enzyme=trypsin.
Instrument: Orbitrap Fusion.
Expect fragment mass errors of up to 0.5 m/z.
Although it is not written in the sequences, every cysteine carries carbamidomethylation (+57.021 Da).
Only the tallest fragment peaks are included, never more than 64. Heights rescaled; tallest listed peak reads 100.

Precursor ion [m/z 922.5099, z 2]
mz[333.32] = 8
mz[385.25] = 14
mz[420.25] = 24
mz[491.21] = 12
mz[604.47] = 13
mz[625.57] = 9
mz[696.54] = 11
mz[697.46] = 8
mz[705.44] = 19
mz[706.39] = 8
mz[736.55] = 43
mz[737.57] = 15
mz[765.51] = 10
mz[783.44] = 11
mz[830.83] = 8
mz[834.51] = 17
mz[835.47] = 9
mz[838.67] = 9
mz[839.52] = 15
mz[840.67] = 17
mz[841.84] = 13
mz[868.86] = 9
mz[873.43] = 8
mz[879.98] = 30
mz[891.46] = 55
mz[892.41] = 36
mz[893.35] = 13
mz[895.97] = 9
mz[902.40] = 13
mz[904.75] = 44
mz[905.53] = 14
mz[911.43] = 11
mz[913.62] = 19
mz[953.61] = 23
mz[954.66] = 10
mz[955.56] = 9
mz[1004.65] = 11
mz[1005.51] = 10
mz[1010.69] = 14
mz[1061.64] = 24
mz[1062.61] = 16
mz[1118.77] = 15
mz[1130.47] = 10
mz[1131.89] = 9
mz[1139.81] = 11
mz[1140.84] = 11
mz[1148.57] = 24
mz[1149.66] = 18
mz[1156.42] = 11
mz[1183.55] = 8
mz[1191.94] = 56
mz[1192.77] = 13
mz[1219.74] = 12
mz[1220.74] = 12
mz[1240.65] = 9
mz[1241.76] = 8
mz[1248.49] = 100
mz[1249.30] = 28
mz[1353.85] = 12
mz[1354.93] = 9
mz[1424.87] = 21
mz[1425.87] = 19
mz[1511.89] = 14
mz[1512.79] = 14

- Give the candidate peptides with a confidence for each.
  LVVAEIASGLGETLASGTR
Estimated probability: 99%

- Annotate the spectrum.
  y3 (333.32), y4 (420.25), y5 (491.21), y6 (604.47), b6 (625.57), b7 (696.54), y7 (705.44), y7 isotope (706.39), b8-H2O (765.51), b8 (783.44), y8 (834.51), y8 isotope (835.47), b9 (840.67), y9 (891.46), y9 isotope (892.41), precursor-H2O 2+ (913.62), b10 (953.61), b10 isotope (954.66), y10 (1004.65), b11 (1010.69), y11 (1061.64), y11 isotope (1062.61), b12 (1139.81), y12 (1148.57), y12 isotope (1149.66), y13 (1219.74), y13 isotope (1220.74), b13 (1240.65), b13 isotope (1241.76), b14 (1353.85), b14 isotope (1354.93), b15 (1424.87), b15 isotope (1425.87), b16 (1511.89), b16 isotope (1512.79)

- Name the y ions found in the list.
  y3, y4, y5, y6, y7, y8, y9, y10, y11, y12 and y13.

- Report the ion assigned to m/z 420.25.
  The signal at m/z 420.25 corresponds to y4, namely the last 4 residues (SGTR), charge 1+.

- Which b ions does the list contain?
  b6, b7, b8, b9, b10, b11, b12, b13, b14, b15 and b16.